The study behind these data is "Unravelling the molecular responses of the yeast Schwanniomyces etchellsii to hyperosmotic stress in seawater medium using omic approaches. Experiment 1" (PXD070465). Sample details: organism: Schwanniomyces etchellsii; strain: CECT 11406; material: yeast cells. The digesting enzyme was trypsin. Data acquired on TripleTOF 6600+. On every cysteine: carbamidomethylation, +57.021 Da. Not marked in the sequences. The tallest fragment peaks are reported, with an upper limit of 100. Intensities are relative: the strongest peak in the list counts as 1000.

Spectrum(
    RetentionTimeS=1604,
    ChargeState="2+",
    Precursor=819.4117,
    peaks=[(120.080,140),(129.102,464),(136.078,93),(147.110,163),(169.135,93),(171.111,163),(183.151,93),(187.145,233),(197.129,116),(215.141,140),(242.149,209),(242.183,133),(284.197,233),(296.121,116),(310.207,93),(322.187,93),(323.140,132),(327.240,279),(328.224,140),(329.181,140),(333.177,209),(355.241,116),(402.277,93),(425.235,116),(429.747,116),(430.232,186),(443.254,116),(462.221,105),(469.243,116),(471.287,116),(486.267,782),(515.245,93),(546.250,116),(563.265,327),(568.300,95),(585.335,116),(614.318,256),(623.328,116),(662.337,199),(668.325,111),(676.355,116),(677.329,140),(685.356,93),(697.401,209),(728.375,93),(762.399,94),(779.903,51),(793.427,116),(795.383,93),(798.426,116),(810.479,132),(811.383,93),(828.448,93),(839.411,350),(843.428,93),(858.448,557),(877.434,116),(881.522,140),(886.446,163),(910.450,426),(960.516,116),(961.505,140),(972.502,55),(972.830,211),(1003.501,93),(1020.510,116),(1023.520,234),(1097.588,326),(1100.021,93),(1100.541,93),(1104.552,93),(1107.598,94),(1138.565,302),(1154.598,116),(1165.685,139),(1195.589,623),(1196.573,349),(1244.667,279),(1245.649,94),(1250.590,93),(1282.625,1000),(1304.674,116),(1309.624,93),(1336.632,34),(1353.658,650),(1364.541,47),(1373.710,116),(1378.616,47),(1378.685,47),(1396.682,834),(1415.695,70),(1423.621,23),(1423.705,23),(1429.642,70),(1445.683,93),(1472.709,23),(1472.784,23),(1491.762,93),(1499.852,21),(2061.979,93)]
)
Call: LQSSDFDFIVPNQK
Conf.: high, 99%
Error: -0.5 ppm
Share of listed intensity explained: 20%
Backbone bonds with an ion: 7 of 13
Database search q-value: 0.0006
Precursor neutral mass: 1636.809 Da
Residues whose order the peaks leave open: L1-Q2, S4-D5, D7-I9, P11-Q13
What each peak is:
imm. F 120.080
y1-H2O 129.102
y1 147.110
b2 242.149
b3 329.181
y4-NH3 469.243
y4 486.267
y5-NH3 568.300
y5 585.335
y7-NH3 828.448
y8 960.516
y9 1107.598
y11 1309.624
y12-H2O 1378.685
y12 1396.682